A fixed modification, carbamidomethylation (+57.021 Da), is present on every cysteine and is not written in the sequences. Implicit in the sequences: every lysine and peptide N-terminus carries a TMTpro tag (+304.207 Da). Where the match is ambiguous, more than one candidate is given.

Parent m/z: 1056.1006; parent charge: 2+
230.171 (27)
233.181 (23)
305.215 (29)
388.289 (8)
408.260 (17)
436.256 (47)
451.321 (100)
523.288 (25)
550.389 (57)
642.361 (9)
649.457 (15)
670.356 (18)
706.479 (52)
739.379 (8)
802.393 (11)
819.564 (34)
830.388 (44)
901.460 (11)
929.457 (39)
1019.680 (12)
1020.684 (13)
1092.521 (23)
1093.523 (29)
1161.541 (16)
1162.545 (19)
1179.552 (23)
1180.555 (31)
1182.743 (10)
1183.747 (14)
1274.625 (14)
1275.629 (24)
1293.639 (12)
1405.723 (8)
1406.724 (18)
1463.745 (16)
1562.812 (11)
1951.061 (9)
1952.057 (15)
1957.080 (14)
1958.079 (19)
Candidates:
1) MSFCVYSILGVVK [99%]
PTMs: only the fixed ones
Chemical formula: C85[13C]14H161N17[15N]4O24S2
Intensity explained: 76%
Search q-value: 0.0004
From protein: Exportin-5 (XPO5, Q9HAV4)
Residues: 721-733
Taxon: Homo sapiens
Stretches of unproven order: none
What each peak is: y(1) 451.321; y(2) 550.389; y(4) 706.479; b(1) 436.256; b(4) 830.388; b(5) 929.457; y(5) 819.564; b(7) iso1 1180.555; intact tag 305.215; b(6) iso1 1093.523; b(2) 523.288; b(7) 1179.552; b(6) 1092.521; b(7)-18 iso1 1162.545; b(3) 670.356; a(1) 408.260; b(7)-18 1161.541; y(3) 649.457; b(8)-18 1274.625; y(7) iso1 1020.684; y(7) 1019.680; a(4) 802.393; a(5) 901.460; y(8) 1182.743; a(3) 642.361; b(9) 1405.723

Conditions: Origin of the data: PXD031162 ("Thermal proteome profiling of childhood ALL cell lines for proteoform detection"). Source species: Homo sapiens. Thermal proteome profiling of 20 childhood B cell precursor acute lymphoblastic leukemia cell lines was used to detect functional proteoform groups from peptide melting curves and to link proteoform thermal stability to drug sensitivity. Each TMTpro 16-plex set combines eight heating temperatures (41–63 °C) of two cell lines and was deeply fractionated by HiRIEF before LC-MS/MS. Conditions of this sample: material: cells; health: childhood B cell precursor acute lymphoblastic leukemia; extract: soluble protein after heat treatment; fraction: 56. Protease: trypsin. Instrument = Q Exactive HF; fragmentation = HCD.